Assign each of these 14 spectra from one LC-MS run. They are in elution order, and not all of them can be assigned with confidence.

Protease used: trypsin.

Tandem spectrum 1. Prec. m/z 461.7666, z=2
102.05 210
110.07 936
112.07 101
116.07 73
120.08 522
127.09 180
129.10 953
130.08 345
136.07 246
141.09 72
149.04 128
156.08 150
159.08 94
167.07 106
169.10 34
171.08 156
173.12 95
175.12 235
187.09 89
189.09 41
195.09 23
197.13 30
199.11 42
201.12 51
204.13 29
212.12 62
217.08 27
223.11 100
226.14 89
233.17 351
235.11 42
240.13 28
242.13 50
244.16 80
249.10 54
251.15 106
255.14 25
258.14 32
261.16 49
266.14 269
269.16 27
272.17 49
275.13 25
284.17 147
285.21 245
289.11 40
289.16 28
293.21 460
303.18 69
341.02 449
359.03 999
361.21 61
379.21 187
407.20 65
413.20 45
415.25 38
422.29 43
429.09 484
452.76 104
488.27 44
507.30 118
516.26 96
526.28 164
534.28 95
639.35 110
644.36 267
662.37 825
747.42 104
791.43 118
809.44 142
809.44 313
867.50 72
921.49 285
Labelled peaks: -
Match: not identified

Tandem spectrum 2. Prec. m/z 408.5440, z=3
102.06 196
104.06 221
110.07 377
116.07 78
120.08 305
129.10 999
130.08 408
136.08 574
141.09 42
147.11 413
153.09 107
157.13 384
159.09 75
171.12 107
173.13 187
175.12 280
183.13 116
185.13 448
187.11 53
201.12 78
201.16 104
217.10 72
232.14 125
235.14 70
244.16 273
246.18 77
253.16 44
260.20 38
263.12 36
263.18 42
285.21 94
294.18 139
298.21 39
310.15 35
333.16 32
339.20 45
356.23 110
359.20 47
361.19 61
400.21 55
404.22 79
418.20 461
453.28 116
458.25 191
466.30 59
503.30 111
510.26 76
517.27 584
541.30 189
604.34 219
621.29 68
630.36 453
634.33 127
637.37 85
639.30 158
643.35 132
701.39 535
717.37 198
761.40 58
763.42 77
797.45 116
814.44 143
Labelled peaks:
102.06,imm. E
120.08,imm. F
147.11,y1
294.18,y2
339.20,b3-NH3
356.23,b3
453.28,b4
510.26,y4
621.29,y5-H2O
639.30,y5
Match: KLNPMESEFK isolated at M+1 (90%)

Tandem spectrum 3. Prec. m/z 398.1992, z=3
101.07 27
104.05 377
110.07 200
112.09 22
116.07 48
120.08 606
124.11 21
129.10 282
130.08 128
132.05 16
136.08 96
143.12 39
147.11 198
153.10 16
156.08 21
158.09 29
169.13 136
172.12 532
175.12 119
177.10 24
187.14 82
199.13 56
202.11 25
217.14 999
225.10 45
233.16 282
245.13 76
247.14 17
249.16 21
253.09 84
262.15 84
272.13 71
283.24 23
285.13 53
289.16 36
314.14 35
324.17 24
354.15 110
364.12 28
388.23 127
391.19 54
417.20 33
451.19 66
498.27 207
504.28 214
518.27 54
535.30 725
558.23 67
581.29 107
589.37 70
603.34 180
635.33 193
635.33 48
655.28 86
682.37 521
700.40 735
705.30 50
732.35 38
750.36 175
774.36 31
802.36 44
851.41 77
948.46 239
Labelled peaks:
104.05,imm. M
110.07,imm. H
120.08,imm. F
129.10,y1-H2O
147.11,y1
217.14,a2
245.13,b2
314.14,PTD internal
417.20,y7-H2O²⁺
451.19,PTDH internal
498.27,y4
635.33,y5
655.28,PTDHFG internal
732.35,y6-H2O
750.36,y6
851.41,y7
948.46,y8
Match: MLPTDHFGFK (95%)

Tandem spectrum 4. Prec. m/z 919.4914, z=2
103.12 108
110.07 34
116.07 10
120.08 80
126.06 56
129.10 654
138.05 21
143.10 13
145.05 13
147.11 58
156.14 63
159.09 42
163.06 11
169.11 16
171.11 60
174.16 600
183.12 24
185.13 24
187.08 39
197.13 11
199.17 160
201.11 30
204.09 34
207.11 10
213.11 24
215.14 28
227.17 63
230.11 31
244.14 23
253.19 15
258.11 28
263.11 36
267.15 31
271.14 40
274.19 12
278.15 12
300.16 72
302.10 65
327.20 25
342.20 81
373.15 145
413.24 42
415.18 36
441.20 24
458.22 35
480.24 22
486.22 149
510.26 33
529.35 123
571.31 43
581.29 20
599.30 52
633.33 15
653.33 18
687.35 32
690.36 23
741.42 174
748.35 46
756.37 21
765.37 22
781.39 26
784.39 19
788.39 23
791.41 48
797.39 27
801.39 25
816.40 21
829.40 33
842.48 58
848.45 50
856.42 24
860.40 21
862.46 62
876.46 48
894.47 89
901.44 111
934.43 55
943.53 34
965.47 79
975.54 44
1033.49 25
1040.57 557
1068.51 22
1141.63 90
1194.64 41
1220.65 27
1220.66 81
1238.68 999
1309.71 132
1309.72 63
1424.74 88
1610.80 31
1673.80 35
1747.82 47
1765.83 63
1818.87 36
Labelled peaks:
227.17,b2
258.11,ADA internal
274.19,y2
302.10,DAD internal
342.20,b3
413.24,b4
415.18,IDAD internal
510.26,b5-H2O
529.35,y5
571.31,y11²⁺
581.29,b6-H2O
599.30,b6
741.42,y7
797.39,b8
842.48,y8
862.46,y17²⁺
876.46,b9-H2O
894.47,b9
943.53,y9
1040.57,y10
1141.63,y11
1220.66,y12-H2O
1238.68,y12
1309.71,y13
1424.74,y14
1610.80,y16
Match: LIDADAPTPTTPDGVVVR isolated at M+1 (99%)

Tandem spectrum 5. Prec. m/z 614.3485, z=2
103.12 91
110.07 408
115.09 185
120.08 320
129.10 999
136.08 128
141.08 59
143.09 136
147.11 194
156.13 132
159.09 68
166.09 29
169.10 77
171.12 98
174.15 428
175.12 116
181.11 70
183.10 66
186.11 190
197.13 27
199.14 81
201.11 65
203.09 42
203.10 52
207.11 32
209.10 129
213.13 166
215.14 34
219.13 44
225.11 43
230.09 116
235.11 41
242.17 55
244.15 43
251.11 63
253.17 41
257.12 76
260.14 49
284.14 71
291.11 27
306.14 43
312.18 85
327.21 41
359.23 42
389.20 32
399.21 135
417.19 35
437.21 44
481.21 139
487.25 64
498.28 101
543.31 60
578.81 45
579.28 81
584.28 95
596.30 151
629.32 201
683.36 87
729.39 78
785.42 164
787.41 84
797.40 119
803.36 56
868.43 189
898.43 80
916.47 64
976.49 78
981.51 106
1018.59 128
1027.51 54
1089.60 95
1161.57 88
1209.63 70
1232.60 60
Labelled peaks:
110.07,imm. H
120.08,imm. F
129.10,y1-H2O
181.11,a2
209.10,b2
437.21,b4
584.28,b5
683.36,b6
797.40,b7
868.43,b8
981.51,b9
1018.59,y9
Match: HADIFVNALVK isolated at M+1 (85%); else anything else (15%)

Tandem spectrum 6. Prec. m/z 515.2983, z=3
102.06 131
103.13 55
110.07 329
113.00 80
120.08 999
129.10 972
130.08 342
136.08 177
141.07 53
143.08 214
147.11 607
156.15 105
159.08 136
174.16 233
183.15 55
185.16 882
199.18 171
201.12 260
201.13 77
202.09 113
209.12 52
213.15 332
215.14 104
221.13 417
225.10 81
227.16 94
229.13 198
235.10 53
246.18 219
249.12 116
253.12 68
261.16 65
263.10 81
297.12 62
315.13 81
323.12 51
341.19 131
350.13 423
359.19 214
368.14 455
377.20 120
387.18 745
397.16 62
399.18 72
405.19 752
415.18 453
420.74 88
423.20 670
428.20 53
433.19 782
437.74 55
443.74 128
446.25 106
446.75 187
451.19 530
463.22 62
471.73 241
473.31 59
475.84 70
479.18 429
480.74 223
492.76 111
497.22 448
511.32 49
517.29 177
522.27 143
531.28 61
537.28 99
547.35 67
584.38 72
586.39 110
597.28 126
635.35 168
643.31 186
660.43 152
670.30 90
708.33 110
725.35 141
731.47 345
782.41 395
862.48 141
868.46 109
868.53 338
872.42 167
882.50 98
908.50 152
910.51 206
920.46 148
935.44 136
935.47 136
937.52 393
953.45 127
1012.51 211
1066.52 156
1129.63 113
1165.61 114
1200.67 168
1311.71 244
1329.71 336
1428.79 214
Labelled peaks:
110.07,imm. H
120.08,imm. F
129.10,y1-H2O
147.11,y1
185.16,a2
215.14,y4-NH3²⁺
246.18,y2
297.12,EAN-H2O internal
315.13,EAN internal
547.35,y5
660.43,y6
731.47,y7
868.53,y8
1129.63,y10
1165.61,b11-H2O
1200.67,y11
1311.71,y12-H2O
1329.71,y12
1428.79,y13
Match: IVEANFHALTSLVK isolated at M+2 (99%)

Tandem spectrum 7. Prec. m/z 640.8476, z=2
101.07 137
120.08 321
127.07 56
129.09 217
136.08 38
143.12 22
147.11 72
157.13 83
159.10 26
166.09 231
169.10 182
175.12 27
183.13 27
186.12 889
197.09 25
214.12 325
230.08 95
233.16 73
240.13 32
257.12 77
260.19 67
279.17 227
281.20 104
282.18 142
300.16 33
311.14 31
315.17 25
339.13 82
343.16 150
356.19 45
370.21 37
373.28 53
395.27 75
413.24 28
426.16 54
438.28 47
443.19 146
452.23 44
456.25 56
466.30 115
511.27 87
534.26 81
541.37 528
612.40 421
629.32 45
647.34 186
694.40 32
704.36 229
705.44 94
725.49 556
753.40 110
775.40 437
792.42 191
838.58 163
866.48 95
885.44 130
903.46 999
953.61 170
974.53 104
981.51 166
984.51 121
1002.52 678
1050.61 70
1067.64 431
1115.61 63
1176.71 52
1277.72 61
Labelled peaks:
101.07,imm. Q
120.08,imm. F
166.09,y1
257.12,GAQ internal
279.17,y2
300.16,EIG internal
315.17,b5-H2O²⁺
356.19,GAQV internal
370.21,IGAQ internal
452.23,b8²⁺
534.26,b4
629.32,b5-H2O
647.34,b5
704.36,b6
775.40,b7
885.44,b8-H2O
903.46,b8
974.53,a9
984.51,b9-H2O
1002.52,b9
1115.61,b10
Match: KFEEIGAQVLF (99%)

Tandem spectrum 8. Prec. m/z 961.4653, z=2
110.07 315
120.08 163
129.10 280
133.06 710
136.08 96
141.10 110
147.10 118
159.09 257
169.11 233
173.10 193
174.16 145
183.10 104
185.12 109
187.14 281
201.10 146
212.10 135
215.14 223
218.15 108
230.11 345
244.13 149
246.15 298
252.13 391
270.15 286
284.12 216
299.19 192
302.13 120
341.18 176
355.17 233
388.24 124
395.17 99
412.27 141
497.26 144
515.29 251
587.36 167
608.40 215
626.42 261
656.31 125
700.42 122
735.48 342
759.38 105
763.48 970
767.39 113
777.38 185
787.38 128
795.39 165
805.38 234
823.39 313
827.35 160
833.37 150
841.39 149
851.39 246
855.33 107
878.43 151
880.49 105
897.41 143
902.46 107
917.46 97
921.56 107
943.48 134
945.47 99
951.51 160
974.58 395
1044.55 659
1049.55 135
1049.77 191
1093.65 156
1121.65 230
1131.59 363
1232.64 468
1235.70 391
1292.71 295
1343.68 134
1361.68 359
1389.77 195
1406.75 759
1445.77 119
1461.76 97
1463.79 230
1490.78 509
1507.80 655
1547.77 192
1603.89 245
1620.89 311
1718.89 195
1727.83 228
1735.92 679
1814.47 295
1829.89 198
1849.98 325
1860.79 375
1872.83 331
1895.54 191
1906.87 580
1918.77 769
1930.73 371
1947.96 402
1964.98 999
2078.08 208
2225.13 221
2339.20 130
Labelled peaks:
129.10,y1-H2O
218.15,y2
284.12,b3-H2O
1044.55,y10
1131.59,y11
1232.64,y12
1343.68,y13-H2O
1361.68,y13
1547.77,y14
Match: EATAWETSPMDIAQ[+0.9840]GIAK isolated at M+2 (30%); else anything else (70%)

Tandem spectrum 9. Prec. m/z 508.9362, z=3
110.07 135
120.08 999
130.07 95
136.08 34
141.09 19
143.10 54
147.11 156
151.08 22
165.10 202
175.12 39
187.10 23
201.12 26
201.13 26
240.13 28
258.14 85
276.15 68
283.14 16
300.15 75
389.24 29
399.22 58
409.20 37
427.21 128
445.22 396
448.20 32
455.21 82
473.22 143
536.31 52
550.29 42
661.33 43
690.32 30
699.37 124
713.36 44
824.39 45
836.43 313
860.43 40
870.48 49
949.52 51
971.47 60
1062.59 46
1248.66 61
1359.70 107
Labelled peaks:
110.07,imm. H
120.08,imm. F
136.08,imm. Y
258.14,y2-H2O
300.15,ADL internal
389.24,y3
448.20,HYF internal
536.31,y4
699.37,y5
836.43,y6
949.52,y7
971.47,b8-NH3
1062.59,y8
1248.66,b10
1359.70,b11-H2O
Match: FQADLIHYFIEK isolated at M+1 (99%)

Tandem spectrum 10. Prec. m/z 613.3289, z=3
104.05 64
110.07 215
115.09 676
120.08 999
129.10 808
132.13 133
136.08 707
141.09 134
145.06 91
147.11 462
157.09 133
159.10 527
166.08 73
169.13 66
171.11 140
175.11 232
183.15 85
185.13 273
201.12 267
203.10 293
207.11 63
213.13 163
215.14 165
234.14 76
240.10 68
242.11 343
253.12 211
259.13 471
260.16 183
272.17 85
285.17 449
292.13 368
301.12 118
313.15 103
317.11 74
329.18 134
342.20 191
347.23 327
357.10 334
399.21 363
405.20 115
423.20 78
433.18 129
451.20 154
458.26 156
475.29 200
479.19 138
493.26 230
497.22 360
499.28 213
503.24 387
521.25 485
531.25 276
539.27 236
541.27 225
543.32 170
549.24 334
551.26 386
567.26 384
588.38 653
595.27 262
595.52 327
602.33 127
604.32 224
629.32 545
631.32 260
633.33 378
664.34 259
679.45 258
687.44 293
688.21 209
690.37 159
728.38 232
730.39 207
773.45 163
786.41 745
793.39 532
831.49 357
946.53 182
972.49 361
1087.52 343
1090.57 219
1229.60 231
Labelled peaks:
129.10,y1-H2O
136.08,imm. Y
147.11,y1
292.13,b2
317.11,GSDG internal
329.18,IQS internal
342.20,LDL internal
347.23,y3
458.26,y4-NH3
475.29,y4
588.38,y5
602.33,y12²⁺
633.33,b5
687.44,y6
786.41,b7-NH3
831.49,y8
946.53,y9
1090.57,y11
Match: YQLDLIGSDGSVIQSIK isolated at M+2 (99%)

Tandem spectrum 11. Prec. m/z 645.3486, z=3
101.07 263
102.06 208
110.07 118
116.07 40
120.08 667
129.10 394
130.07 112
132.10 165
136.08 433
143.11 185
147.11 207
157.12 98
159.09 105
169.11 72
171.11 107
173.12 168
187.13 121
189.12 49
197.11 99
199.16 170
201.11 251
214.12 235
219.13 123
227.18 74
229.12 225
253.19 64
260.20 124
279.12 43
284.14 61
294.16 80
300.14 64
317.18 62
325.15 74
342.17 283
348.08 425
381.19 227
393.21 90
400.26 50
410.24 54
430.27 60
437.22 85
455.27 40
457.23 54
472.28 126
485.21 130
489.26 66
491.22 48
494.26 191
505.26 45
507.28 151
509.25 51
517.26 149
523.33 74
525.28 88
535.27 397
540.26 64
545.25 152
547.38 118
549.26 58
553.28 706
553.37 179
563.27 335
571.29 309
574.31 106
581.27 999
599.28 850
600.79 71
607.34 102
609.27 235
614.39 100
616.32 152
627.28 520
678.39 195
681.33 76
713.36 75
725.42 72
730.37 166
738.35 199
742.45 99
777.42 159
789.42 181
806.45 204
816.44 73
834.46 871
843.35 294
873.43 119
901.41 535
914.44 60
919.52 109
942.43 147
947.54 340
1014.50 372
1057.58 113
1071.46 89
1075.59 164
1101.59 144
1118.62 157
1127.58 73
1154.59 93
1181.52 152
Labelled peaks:
101.07,imm. Q
110.07,imm. H
136.08,imm. Y
147.11,y1
317.18,y3-CH4SO
494.26,y4
509.25,b5
607.34,y5
614.39,y6-CH4SO
678.39,y6
681.33,b7
738.35,b8
742.45,y7-CH4SO
789.42,y7-NH3
806.45,y7
901.41,b9
919.52,y8
1014.50,b10
1127.58,b11
Match: GVQHSTAGYLLQALLSM[+15.9949]K isolated at M+1 (99%)

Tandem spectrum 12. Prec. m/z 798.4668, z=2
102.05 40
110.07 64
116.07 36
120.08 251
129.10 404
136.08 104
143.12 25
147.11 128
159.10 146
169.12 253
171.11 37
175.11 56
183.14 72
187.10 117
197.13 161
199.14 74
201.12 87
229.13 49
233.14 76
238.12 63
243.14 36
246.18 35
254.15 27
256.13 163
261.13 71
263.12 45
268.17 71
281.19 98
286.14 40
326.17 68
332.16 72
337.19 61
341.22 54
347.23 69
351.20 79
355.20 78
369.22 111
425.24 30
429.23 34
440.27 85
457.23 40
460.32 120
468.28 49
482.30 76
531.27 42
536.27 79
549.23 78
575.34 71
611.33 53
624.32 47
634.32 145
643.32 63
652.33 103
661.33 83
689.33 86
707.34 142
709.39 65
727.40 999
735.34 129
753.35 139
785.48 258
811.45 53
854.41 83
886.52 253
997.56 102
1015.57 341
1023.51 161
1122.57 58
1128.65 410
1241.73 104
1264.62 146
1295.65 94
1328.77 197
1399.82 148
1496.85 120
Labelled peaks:
102.05,imm. E
147.11,y1
197.13,b2
238.12,PAS-H2O internal
256.13,PAS internal
268.17,b3
326.17,PID internal
337.19,b4-H2O
347.23,y3
355.20,b4
369.22,PASL internal
460.32,y4
468.28,b5
482.30,PASLL internal
575.34,y5
785.48,y7
811.45,b8
886.52,y8
997.56,y9-H2O
1015.57,y9
1128.65,y10
1241.73,y11
1328.77,y12
1399.82,y13
1496.85,y14
Match: VPASLLETPIDLSLK (99%)

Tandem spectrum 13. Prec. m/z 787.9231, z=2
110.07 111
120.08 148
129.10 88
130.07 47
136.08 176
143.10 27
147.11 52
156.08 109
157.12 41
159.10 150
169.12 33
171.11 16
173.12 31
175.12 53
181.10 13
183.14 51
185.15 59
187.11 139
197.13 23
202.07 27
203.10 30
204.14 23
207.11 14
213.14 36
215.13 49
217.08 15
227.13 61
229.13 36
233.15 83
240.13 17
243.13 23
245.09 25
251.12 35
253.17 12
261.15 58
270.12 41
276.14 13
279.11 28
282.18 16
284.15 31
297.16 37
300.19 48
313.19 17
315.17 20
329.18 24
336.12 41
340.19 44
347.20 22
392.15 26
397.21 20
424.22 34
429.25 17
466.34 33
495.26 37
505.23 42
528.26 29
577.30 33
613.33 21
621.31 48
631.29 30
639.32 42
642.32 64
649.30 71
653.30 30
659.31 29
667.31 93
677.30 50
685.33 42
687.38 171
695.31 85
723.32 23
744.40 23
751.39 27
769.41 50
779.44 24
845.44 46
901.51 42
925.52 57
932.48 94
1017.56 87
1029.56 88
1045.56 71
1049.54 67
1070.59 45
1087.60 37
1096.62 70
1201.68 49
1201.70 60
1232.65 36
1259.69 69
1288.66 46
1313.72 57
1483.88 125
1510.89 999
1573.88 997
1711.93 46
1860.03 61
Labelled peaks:
120.08,imm. F
136.08,imm. Y
187.11,y2-NH3
204.14,y2
297.16,b4-H2O
315.17,b4
424.22,y4
495.26,y5
642.32,y6
925.52,y9
Match: GGSLYGLGLIFAGYGK isolated at M+2 (50%); else anything else (50%)

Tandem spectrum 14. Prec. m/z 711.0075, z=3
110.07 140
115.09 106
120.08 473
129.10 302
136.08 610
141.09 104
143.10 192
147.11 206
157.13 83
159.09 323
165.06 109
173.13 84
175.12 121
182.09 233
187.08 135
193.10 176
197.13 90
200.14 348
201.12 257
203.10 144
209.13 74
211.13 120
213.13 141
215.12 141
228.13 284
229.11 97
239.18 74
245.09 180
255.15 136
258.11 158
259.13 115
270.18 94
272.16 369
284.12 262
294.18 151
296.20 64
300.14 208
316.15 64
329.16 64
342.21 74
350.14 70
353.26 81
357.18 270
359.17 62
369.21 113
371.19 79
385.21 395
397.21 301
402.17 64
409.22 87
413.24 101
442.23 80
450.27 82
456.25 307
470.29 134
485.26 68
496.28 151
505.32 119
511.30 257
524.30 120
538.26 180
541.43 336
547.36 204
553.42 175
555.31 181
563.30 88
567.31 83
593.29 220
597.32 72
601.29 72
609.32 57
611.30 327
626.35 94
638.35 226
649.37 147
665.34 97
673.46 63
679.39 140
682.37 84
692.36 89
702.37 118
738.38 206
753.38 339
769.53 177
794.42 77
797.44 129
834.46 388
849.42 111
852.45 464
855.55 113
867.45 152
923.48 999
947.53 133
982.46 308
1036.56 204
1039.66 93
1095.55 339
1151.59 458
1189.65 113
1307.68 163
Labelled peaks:
136.08,imm. Y
175.12,y1
193.10,a2
409.22,y3
538.26,y4
702.37,y12-H2O²⁺
738.38,y6
849.42,y7-H2O
982.46,y8
1095.55,y9
1307.68,y11
Match: GYDELMNLVLDETVEYAR isolated at M+1 (65%); else anything else (35%)